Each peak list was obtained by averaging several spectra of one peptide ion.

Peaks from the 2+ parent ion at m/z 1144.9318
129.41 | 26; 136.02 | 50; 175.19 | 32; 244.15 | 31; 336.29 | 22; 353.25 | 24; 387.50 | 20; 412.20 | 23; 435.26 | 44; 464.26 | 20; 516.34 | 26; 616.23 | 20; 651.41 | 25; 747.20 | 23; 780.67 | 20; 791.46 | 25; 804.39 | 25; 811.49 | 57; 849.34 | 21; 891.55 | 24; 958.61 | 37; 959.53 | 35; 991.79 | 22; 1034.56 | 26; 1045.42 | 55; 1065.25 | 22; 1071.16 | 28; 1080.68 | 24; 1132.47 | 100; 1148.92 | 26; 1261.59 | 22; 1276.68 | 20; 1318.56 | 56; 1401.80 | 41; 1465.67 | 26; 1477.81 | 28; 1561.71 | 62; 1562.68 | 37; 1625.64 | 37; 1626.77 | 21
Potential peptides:
#1 YGDQSIC(cam)M(ox)GESSFC(cam)TDMER, very high, 99%
PTMs: carbamidomethylation on C7, oxidation on M8 and carbamidomethylation on C14
Chemical formula: C90H137N25O37S4
Calculated monoisotopic mass: 2287.8490 Da
Explained intensity: 45%
Cleavages seen: 13 of 18
Peak annotations: 175.19 = y1, 435.26 = y3, 651.41 = y5, 811.49 = y6, 958.61 = y7, 1045.42 = y8, 1132.47 = y9, 1261.59 = y10, 1318.56 = y11, 1465.67 = y12, 1625.64 = y13, 336.29 = b3, 464.26 = b4, 804.39 = y13-H2O 2+, 1626.77 = y13 isotope

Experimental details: Sample: Zea mays. The fragments were produced by HCD. The fragment scans are low resolution (about ±0.5 m/z).